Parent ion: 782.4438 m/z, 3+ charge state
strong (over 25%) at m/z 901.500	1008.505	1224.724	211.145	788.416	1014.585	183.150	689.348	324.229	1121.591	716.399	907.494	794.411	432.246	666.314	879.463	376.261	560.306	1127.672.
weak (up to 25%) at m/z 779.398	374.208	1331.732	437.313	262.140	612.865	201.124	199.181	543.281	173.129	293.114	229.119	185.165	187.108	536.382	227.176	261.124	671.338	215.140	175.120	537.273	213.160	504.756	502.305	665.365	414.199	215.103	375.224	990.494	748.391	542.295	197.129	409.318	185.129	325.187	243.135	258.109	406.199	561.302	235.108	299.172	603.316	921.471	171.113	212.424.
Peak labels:
ion	m/z
y2	262.140
y3	375.224
y4	432.246
y5	560.306
y6	689.348
y7	788.416
y8	901.500
y9	1014.585
y10	1127.672
y11	1224.724
y11++	612.865
b2	215.103
b5	603.316
b6	716.399
b7	879.463
b8	1008.505
b8++	504.756
b9	1121.591
b9++	561.302
b11	1331.732
y5-H2O	542.295
y5-NH3	543.281
y6-H2O	671.338
b3-H2O	325.187
b8-H2O	990.494
a2	187.108
GL internal	171.113
IP-CO internal	183.150
LV-CO internal	185.165
LI-CO internal	199.181
VE-CO internal	201.124
IP internal	211.145
LV internal	213.160
EI-CO internal	215.140
LI internal	227.176
VE internal	229.119
EI internal	243.135
EQ internal	258.109
PY internal	261.124
YE internal	293.114
QGL internal	299.172
IPL internal	324.229
PYL internal	374.208
LYE internal	406.199
VEQG internal	414.199
IPLI internal	437.313
KPYL internal	502.305
PLILV internal	536.382
PYLY internal	537.273
PYLYE internal	666.314
PYLYEI internal	779.398
ID: DVKPYLYEIPLILVEQGLDK, probability 99%
Modifications: none
Matched intensity: 88%
Cleavages seen: 15 of 19
Neutral mass: 2344.310 Da

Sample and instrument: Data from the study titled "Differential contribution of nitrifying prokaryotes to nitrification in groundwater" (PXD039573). The sample: material: groundwater filter biomass (0.2 µm); setting: karstic carbonate rock aquifer groundwater; extract: phenol-chloroform protein extract, in-gel tryptic digest. The proteins were cleaved with trypsin. Peptides were fragmented with HCD and the spectra were recorded on Q Exactive HF.